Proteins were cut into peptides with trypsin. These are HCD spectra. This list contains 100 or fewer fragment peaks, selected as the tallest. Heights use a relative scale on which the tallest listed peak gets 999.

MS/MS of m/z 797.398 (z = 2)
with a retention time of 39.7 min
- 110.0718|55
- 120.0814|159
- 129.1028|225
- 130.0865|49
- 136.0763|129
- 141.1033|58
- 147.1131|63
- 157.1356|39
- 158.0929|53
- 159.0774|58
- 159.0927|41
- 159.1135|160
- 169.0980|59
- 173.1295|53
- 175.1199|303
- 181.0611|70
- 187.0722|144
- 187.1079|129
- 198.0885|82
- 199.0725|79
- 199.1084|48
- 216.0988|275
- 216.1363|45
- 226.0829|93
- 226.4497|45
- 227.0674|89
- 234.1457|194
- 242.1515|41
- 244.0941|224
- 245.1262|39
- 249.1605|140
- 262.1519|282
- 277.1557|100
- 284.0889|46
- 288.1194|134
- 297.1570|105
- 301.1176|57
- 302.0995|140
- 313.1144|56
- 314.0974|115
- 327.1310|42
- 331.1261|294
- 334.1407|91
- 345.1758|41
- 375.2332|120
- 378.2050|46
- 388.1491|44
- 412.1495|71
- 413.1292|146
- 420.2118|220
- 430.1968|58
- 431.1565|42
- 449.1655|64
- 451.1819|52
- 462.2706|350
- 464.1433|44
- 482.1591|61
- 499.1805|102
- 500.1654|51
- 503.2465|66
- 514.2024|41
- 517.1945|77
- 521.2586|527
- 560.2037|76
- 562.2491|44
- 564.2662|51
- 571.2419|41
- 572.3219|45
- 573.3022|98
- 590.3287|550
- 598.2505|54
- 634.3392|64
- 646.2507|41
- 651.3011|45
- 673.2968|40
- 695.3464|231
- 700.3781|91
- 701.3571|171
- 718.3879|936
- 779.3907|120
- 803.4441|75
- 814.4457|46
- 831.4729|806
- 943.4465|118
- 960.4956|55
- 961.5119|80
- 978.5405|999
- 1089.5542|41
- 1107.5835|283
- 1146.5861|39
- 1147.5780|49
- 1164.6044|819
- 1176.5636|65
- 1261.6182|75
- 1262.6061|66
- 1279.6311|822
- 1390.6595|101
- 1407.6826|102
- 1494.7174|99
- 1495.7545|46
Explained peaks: 175.1199 y1 +R | 262.1519 y2 +S | 375.2332 y3 +L | 462.2706 y4 +S | 590.3287 y5 +Q | 718.3879 y6 +Q | 831.4729 y7 +L | 978.5405 y8 +F | 1107.5835 y9 +E | 1164.6044 y10 +G | 1279.6311 y11 +D | 1407.6826 y12 +Q | 1494.7174 y13 +S | 187.1079 b2 +VS | 430.1968 b4 +QD | 158.0929 y1-NH3 | 245.1262 y2-NH3 | 572.3219 y5-H2O | 573.3022 y5-NH3 | 700.3781 y6-H2O | 701.3571 y6-NH3 | 814.4457 y7-NH3 | 961.5119 y8-NH3 | 1146.5861 y10-H2O | 1147.5780 y10-NH3 | 1261.6182 y11-H2O | 1262.6061 y11-NH3 | 1390.6595 y12-NH3 | 695.3464 y12-H2O 2+ | 169.0980 b2-H2O | 297.1570 b3-H2O | 598.2505 b6-H2O | 159.1135 a2 | 159.0774 int GE-CO | 187.0722 int GE | 198.0885 int SQ-H2O | 216.0988 int SQ | 242.1515 int LQ | 244.0941 int QD | 284.0889 int DGE-H2O | 301.1176 int QDG | 302.0995 int DGE | 313.1144 int SQD-H2O | 331.1261 int SQD | 334.1407 int GEF | 388.1491 int SQDG | 449.1655 int DGEF | 120.0814 imm. F
Putative peptide: VSQDGEFLQQSLSR
P(correct): 99%
Mods: none
Bonds covered: 13 of 13
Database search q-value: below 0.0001
Neutral mass: 1592.781 Da